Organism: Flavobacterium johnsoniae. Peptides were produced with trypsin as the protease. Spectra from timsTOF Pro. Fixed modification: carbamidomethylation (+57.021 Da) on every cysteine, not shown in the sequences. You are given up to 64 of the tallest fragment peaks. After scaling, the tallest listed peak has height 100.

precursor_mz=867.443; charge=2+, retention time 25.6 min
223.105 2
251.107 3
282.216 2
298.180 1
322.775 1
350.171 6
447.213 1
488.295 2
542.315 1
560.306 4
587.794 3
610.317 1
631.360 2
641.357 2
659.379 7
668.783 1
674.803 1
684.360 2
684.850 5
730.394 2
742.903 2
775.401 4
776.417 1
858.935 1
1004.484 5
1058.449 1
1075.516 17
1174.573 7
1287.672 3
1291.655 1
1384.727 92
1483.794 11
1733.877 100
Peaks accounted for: 488.295 is y4, 775.401 is y7, 1004.484 is y9, 1075.516 is y10, 1174.573 is y11, 587.794 is y11^2, 1287.672 is y12, 1384.727 is y13, 1483.794 is y14, 251.107 is b2, 350.171 is b3, 560.306 is b5, 659.379 is b6, 684.360 is y13-NH3^2, 641.357 is b6-H2O, 223.105 is a2, 858.935 is parent-NH3^2, 1733.877 is parent, 610.317 is internal-PLVAND
Ranking:
1) SYVPLVANDSAENKAR | almost certain, 99%
Chemical formula: C74H120N22O26 | Explained intensity: 92% | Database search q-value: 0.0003 | Protein: Chemotaxis protein MotB (SAMN05444388_11065, A0A1M5SNU0) | Location: 234-249 | Peptide ends: one end was not made by the enzyme | Residues the ladder does not order: S1-Y2, N8-D9, S10-E12, N13-R16